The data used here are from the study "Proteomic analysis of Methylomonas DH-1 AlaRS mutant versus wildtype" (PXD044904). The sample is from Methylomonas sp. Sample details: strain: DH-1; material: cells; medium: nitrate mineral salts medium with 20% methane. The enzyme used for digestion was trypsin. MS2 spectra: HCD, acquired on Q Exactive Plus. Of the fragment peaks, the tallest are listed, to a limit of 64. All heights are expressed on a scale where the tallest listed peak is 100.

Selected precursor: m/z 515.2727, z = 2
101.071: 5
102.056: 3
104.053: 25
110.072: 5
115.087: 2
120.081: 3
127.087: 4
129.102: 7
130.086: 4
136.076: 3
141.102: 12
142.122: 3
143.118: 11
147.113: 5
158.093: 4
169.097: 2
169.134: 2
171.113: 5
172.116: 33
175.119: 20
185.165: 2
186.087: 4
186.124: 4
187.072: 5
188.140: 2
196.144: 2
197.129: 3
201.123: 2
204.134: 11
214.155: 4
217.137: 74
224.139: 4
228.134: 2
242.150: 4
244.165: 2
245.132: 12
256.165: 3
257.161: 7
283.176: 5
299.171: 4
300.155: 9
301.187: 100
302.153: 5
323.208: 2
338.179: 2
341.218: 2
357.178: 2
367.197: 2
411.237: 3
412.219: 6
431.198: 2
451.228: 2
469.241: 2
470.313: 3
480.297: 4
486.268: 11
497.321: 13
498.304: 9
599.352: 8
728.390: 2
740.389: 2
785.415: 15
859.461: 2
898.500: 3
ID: unknown